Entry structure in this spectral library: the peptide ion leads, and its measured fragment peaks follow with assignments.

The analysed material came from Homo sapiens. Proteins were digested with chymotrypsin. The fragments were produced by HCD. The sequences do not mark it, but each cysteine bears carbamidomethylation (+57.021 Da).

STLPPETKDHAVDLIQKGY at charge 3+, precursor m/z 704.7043
mz 161.092; I 152; annotation a2
mz 171.076; I 196; annotation b2-H2O
mz 178.314; I 146
mz 178.321; I 229
mz 183.149; I 134
mz 189.087; I 318; annotation b2
mz 211.144; I 95
mz 239.103; I 97; annotation y2
mz 239.150; I 182
mz 240.134; I 265
mz 242.150; I 185
mz 257.161; I 112
mz 284.161; I 524; annotation b3-H2O
mz 339.166; I 272
mz 367.198; I 544; annotation y3
mz 438.715; I 217
mz 452.251; I 103
mz 477.247; I 96; annotation y4-H2O
mz 478.230; I 110; annotation y4-NH3
mz 488.249; I 171
mz 495.256; I 203; annotation y4
mz 518.261; I 192
mz 519.264; I 605
mz 520.267; I 947
mz 545.763; I 197
mz 571.965; I 105
mz 588.307; I 84
mz 598.645; I 118
mz 602.304; I 418
mz 604.317; I 687; annotation y16^3
mz 608.340; I 99; annotation y5
mz 658.846; I 394
mz 668.325; I 124; annotation int. PPETKD
mz 674.349; I 97
mz 698.457; I 112
mz 714.372; I 81
mz 721.425; I 148; annotation y6
mz 722.876; I 442
mz 766.910; I 98
mz 786.923; I 174
mz 805.383; I 94
mz 815.434; I 178
mz 836.451; I 174; annotation y7
mz 848.439; I 97; annotation y15-H2O^2
mz 857.444; I 487; annotation y15^2
mz 878.437; I 87
mz 896.966; I 124; annotation y16-H2O^2
mz 905.970; I 999; annotation y16^2
mz 935.520; I 174; annotation y8
mz 962.513; I 79; annotation y17^2
mz 970.500; I 126
mz 975.488; I 100
mz 1006.556; I 80; annotation y9
mz 1033.463; I 106
mz 1034.466; I 218
mz 1035.467; I 280
mz 1090.516; I 135
mz 1143.614; I 96; annotation y10
mz 1148.551; I 165
mz 1203.601; I 151
mz 1219.630; I 147
mz 1316.682; I 311
mz 1347.688; I 135
mz 1444.740; I 132
Match confidence: 0.99

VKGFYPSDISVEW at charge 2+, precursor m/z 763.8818
mz 129.102; I 512
mz 130.065; I 125
mz 136.076; I 390; annotation Y immonium
mz 143.118; I 91
mz 147.044; I 66
mz 148.507; I 118
mz 159.091; I 325; annotation W immonium
mz 159.113; I 92
mz 165.055; I 66
mz 166.086; I 170
mz 171.113; I 95
mz 173.128; I 135
mz 178.313; I 122
mz 178.320; I 956
mz 182.081; I 146
mz 183.149; I 83
mz 185.092; I 107
mz 187.107; I 153
mz 188.070; I 990
mz 197.128; I 106
mz 201.123; I 243
mz 205.097; I 606; annotation y1
mz 215.139; I 84
mz 217.082; I 80
mz 226.155; I 68
mz 228.170; I 85; annotation b2
mz 229.118; I 166
mz 229.154; I 127
mz 270.124; I 227
mz 270.181; I 85
mz 282.108; I 64; annotation int. PSD-H2O
mz 283.129; I 151
mz 298.118; I 111
mz 300.119; I 212; annotation int. PSD
mz 316.129; I 999; annotation y2-H2O
mz 316.151; I 73; annotation int. SDI
mz 334.140; I 123; annotation y2
mz 361.187; I 93
mz 385.208; I 145
mz 413.203; I 185; annotation int. PSDI
mz 468.209; I 68
mz 482.224; I 81
mz 496.255; I 248; annotation int. KGFY
mz 500.236; I 75; annotation int. PSDIS
mz 524.250; I 243
mz 567.330; I 72; annotation a5
mz 581.293; I 125
mz 595.323; I 270; annotation b5
mz 599.303; I 114; annotation int. PSDISV
mz 728.348; I 152
mz 753.873; I 256
mz 773.454; I 221
mz 894.434; I 291; annotation b8
mz 932.436; I 77; annotation y8
mz 983.978; I 161
mz 989.512; I 62; annotation b9-H2O
mz 1007.518; I 226; annotation b9
mz 1032.536; I 98
mz 1076.540; I 348; annotation b10-H2O
mz 1086.558; I 86
mz 1094.549; I 374; annotation b10
mz 1175.606; I 112; annotation b11-H2O
mz 1193.617; I 259; annotation b11
mz 1322.660; I 242; annotation b12
Match confidence: 0.99

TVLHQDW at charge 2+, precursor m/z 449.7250
mz 101.071; I 81; annotation Q immonium
mz 110.071; I 96; annotation H immonium
mz 120.081; I 15
mz 128.107; I 49
mz 129.102; I 47
mz 130.065; I 40
mz 132.081; I 12
mz 136.076; I 13
mz 146.060; I 14
mz 155.093; I 14
mz 155.118; I 33
mz 159.092; I 139; annotation W immonium
mz 166.061; I 53
mz 173.129; I 999; annotation a2
mz 178.318; I 29
mz 183.113; I 17; annotation b2-H2O
mz 188.071; I 250
mz 201.123; I 124; annotation b2
mz 205.097; I 127; annotation y1
mz 223.155; I 55; annotation int. LH-CO
mz 226.082; I 18
mz 227.066; I 12
mz 234.124; I 65
mz 244.093; I 49; annotation int. QD
mz 249.098; I 19
mz 251.150; I 351; annotation int. LH
mz 266.125; I 89; annotation int. HQ
mz 274.119; I 13
mz 320.124; I 32; annotation y2
mz 346.115; I 15
mz 350.219; I 37; annotation int. VLH
mz 361.198; I 15
mz 362.182; I 12
mz 363.141; I 24
mz 364.125; I 12
mz 379.209; I 166; annotation int. LHQ
mz 381.152; I 108; annotation int. HQD
mz 409.147; I 11
mz 413.146; I 11
mz 423.272; I 20
mz 430.172; I 95; annotation y3-H2O
mz 431.156; I 22; annotation y3-NH3
mz 468.293; I 12
mz 477.210; I 15
mz 478.278; I 16; annotation int. VLHQ
mz 494.236; I 145; annotation int. LHQD
mz 550.205; I 34
mz 567.231; I 13; annotation y4-H2O
mz 568.215; I 15; annotation y4-NH3
mz 579.325; I 13; annotation b5
mz 585.242; I 116; annotation y4
mz 593.304; I 29
mz 652.320; I 17
mz 663.289; I 13
mz 680.315; I 17; annotation y5-H2O
mz 681.300; I 38; annotation y5-NH3
mz 694.352; I 42; annotation b6
mz 698.326; I 128; annotation y5
mz 797.394; I 23; annotation y6
Match confidence: 0.99

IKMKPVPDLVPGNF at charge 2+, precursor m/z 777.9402
mz 133.043; I 43
mz 136.076; I 138
mz 148.507; I 73
mz 155.081; I 57; annotation int. PG
mz 166.086; I 45; annotation y1
mz 169.133; I 31; annotation int. PV-CO
mz 173.128; I 35
mz 178.316; I 415
mz 178.323; I 107
mz 182.081; I 55
mz 186.123; I 42
mz 187.108; I 51
mz 197.128; I 51; annotation int. PV
mz 214.119; I 38
mz 215.102; I 106
mz 229.155; I 42
mz 231.097; I 73
mz 242.150; I 33
mz 242.186; I 40; annotation b2
mz 260.141; I 31; annotation int. KM
mz 262.085; I 36
mz 269.124; I 255; annotation int. PGN
mz 270.108; I 128
mz 280.129; I 161; annotation y2
mz 281.150; I 35
mz 326.171; I 90; annotation int. PDL
mz 337.150; I 63; annotation y3
mz 346.143; I 101
mz 373.227; I 52; annotation b3
mz 388.237; I 30; annotation int. KMK
mz 389.182; I 123
mz 417.176; I 103; annotation y4-NH3
mz 425.239; I 58; annotation int. VPDL
mz 434.204; I 999; annotation y4
mz 461.170; I 360
mz 493.289; I 32
mz 501.322; I 45; annotation b4
mz 522.292; I 50; annotation int. PVPDL
mz 532.243; I 70
mz 533.273; I 49; annotation y5
mz 560.238; I 174
mz 561.341; I 39; annotation b10^2
mz 574.254; I 30
mz 594.330; I 32
mz 608.378; I 35
mz 621.361; I 83; annotation int. PVPDLV
mz 664.012; I 35
mz 697.443; I 89; annotation b6
mz 737.397; I 41
mz 743.443; I 34
mz 749.456; I 55
mz 773.456; I 143
mz 880.498; I 50
mz 915.526; I 35
mz 925.551; I 72
mz 1008.586; I 37
mz 1011.476; I 31
mz 1022.606; I 80; annotation b9
mz 1036.580; I 31
mz 1093.678; I 104; annotation a10
mz 1103.667; I 41; annotation b10-H2O
mz 1121.674; I 959; annotation b10
mz 1273.669; I 43
mz 1342.522; I 32
Match confidence: 0.99

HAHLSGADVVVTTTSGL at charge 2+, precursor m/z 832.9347
mz 145.061; I 51; annotation int. SG
mz 178.317; I 234
mz 185.092; I 113; annotation int. TT-H2O
mz 187.144; I 40
mz 189.087; I 66; annotation int. TS
mz 189.123; I 88; annotation y2
mz 201.123; I 55; annotation int. LS
mz 203.102; I 83; annotation int. TT
mz 209.103; I 91; annotation b2
mz 268.129; I 45
mz 272.124; I 42
mz 276.155; I 158; annotation y3
mz 286.139; I 89; annotation int. ADV
mz 328.151; I 86; annotation b3-H2O
mz 346.162; I 60; annotation b3
mz 350.182; I 54
mz 359.192; I 59; annotation y4-H2O
mz 373.171; I 75
mz 377.203; I 144; annotation y4
mz 395.185; I 196; annotation b8^2
mz 412.183; I 55
mz 430.722; I 68
mz 442.230; I 41
mz 444.720; I 683; annotation b9^2
mz 459.246; I 96; annotation b4
mz 478.251; I 83; annotation y5
mz 480.256; I 62
mz 494.254; I 816; annotation b10^2
mz 543.277; I 83
mz 543.788; I 357; annotation b11^2
mz 545.245; I 45
mz 579.297; I 76; annotation y6
mz 585.306; I 263; annotation b12-H2O^2
mz 594.312; I 234; annotation b12^2
mz 614.830; I 86
mz 626.825; I 181
mz 635.831; I 176; annotation b13-H2O^2
mz 674.336; I 99; annotation b7
mz 677.349; I 100
mz 686.354; I 89; annotation b14-H2O^2
mz 692.874; I 169
mz 728.410; I 54
mz 742.409; I 67
mz 779.404; I 55
mz 789.363; I 226; annotation b8
mz 814.385; I 39
mz 860.437; I 40; annotation a9
mz 870.420; I 41; annotation b9-H2O
mz 878.472; I 58
mz 888.431; I 578; annotation b9
mz 959.505; I 72; annotation a10
mz 969.488; I 50; annotation b10-H2O
mz 987.500; I 999; annotation b10
mz 1058.574; I 76; annotation a11
mz 1068.556; I 46; annotation b11-H2O
mz 1086.568; I 742; annotation b11
mz 1169.605; I 168; annotation b12-H2O
mz 1187.616; I 168; annotation b12
mz 1228.651; I 85
mz 1252.643; I 47
mz 1270.652; I 72; annotation b13-H2O
mz 1288.663; I 67; annotation b13
mz 1327.713; I 49
mz 1384.742; I 107
Match confidence: 0.99